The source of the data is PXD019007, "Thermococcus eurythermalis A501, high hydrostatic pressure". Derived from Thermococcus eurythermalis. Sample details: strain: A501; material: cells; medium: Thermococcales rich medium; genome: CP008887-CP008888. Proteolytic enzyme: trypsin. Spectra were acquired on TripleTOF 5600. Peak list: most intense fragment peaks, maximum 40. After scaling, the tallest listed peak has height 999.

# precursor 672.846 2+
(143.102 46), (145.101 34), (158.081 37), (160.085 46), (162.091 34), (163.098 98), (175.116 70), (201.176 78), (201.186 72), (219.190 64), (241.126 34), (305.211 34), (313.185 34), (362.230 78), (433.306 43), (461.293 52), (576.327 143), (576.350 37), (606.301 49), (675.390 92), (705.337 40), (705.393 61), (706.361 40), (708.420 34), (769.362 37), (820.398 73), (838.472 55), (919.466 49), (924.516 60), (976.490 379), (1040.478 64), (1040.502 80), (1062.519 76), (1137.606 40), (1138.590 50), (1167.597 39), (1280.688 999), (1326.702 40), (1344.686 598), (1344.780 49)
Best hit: [iTRAQ8plex]-GVDVYNAM[Oxidation]R
Reliability: 90%
Matched intensity: 30%; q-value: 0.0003; Taxon: Thermococcus eurythermalis; Stretches of unproven order: N6-M8
Peak assignments:
175.116,y(1) +R
769.362,y(6)
362.230,b(1) +[iTRAQ8plex]-G
461.293,b(2) +V
576.327,b(3) +D
675.390,b(4) +V
838.472,b(5) +Y
433.306,a(2)
1344.686,p
305.211,intact tag